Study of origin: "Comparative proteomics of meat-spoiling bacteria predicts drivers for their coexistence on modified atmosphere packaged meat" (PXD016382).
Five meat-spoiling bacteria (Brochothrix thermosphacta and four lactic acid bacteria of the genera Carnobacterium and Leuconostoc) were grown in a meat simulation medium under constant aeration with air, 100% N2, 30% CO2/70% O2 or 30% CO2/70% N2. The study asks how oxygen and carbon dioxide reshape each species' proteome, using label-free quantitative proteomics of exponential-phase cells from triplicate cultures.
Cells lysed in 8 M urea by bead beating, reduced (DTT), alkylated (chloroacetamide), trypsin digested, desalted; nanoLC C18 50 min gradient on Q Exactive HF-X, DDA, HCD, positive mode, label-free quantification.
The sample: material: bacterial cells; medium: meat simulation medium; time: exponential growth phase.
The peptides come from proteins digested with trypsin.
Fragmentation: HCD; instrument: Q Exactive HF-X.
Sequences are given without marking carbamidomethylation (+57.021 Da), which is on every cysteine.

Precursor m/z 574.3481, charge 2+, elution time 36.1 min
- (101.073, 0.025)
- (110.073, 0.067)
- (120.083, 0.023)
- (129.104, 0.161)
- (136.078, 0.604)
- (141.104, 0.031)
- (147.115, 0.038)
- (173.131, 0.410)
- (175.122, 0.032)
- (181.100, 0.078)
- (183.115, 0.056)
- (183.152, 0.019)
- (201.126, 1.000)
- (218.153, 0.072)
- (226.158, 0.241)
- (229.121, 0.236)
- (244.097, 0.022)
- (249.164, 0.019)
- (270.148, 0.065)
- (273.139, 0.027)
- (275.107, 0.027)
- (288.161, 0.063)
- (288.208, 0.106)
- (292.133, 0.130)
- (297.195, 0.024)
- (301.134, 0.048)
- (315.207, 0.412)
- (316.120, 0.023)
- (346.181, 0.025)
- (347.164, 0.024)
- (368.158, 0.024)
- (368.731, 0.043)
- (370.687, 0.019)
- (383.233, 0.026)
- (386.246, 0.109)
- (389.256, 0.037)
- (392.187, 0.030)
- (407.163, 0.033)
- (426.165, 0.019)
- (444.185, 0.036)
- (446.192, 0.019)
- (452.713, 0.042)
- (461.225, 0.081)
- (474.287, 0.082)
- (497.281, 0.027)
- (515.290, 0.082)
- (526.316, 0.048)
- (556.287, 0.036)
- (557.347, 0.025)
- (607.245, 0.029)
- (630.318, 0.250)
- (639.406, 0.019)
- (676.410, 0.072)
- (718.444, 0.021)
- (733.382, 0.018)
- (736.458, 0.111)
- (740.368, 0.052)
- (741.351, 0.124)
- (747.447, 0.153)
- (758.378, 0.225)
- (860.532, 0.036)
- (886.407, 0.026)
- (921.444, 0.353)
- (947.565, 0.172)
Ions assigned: 147.115 = y1 +K, 389.256 = y3 +NK, 676.410 = y6 +SSL, 747.447 = y7 +A, 860.532 = y8 +I, 947.565 = y9 +S, 474.287 = y9++, 201.126 = b2 +SI, 288.161 = b3 +S, 129.104 = y1-H2O, 183.115 = b2-H2O, 270.148 = b3-H2O, 383.233 = b4-H2O, 173.131 = a2
Likeliest peptide: SISIASSLNKK, 0.99
Modifications: none; Formula: C49H90N14O17; Error: +18.1 ppm; Backbone bonds with an ion: 6 of 10; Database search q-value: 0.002
Probable second peptide in the scan: DLYQDEAPKA [z=2] - 218.153 = y2, 229.121 = b2, 315.207 = y3, 386.246 = y4, 392.187 = b3, 515.290 = y5, 630.318 = y6, 758.378 = y7, 921.444 = y8